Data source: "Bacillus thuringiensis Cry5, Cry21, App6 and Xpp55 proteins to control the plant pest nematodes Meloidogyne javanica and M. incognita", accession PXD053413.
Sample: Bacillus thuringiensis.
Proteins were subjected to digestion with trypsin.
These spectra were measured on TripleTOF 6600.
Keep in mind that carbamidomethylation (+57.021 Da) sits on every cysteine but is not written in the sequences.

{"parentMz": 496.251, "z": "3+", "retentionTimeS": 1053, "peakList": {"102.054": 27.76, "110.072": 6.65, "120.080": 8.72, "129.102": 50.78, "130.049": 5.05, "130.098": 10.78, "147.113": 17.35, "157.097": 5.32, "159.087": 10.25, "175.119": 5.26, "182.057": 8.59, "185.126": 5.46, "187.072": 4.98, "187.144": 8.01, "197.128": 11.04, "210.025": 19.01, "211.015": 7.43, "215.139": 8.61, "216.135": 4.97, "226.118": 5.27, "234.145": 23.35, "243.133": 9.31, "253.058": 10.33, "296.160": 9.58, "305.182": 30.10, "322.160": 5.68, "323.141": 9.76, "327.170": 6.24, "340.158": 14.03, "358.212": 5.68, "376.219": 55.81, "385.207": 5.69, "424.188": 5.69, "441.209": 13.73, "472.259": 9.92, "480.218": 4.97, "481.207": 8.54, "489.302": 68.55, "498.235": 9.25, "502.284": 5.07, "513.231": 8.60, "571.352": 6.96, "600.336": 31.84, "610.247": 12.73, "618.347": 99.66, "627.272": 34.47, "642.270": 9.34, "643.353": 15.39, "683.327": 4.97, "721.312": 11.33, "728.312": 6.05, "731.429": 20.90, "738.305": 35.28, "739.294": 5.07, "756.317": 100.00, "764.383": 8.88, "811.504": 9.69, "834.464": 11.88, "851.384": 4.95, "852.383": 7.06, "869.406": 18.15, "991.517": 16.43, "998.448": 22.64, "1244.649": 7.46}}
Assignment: NPQTGEEIEIAASK
How sure: 0.90
Runners-up: PNQTGEEIEIAASK (prob. 0.05)
The peaks leave doubt about the order of one residue pair.
Elemental formula: C62H103N17O25
Calculated mass: 1485.7311 Da
Matched intensity: 76%
Cleavages seen: 11 of 13
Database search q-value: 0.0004
Fragment assignments for the first candidate: 756.317 b7, 618.347 y6, 489.302 y5, 376.219 y4, 129.102 y1-H2O, 738.305 b7-H2O, 627.272 b6, 600.336 y6-H2O, 305.182 y3, 102.054 imm. E, 234.145 y2, 998.448 b9, 731.429 y7, 869.406 b8, 147.113 y1, 340.158 b3, 441.209 b4, 610.247 b6-NH3, 323.141 b3-NH3, 642.270 internal PQTGEE, 243.133 internal EI, 498.235 b5, 215.139 internal EI-CO, 513.231 internal PQTGE, 481.207 b5-NH3, 852.383 b8-NH3, 385.207 internal EIAA, 424.188 b4-NH3, 358.212 y4-H2O, 226.118 internal PQ, 739.294 b7-NH3, 187.072 internal GE, 216.135 y2-H2O, 480.218 b5-H2O, 851.384 b8-H2O